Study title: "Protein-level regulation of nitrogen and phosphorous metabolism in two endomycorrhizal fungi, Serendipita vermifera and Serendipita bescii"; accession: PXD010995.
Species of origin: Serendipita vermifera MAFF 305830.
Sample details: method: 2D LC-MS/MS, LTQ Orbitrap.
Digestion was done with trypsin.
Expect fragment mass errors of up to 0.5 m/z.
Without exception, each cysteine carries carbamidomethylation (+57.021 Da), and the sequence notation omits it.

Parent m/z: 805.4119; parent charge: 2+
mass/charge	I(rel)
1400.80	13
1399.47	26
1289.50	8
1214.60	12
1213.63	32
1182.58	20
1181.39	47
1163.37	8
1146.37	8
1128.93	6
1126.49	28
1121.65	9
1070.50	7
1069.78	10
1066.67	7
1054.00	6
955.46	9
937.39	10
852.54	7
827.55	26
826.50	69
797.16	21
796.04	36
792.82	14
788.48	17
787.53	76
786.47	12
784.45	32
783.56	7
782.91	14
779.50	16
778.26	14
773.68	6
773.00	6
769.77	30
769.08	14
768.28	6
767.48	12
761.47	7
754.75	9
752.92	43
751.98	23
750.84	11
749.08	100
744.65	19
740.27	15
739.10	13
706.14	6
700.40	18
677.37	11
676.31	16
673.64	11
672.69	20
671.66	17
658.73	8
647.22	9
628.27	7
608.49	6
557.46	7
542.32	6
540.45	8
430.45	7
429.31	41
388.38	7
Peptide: IPWSGNEPTAQPNAK
Certainty: very likely, 90%
Molecular formula: C71H108N20O23; Theoretical neutral mass: 1608.7896 Da; Precursor error: +12.2 ppm; Intensity explained: 38%; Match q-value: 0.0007; Neutral mass: 1608.809 Da
Fragment matches:
749.08: y14²⁺
826.50: y8
429.31: y4
796.04: prec-H2O²⁺
784.45: b7
1213.63: y12
1126.49: y11
827.55: y8+i
700.40: y13²⁺
1214.60: y12+i
955.46: y9
540.45: y5-NH3
430.45: y4+i
557.46: y5
628.27: y6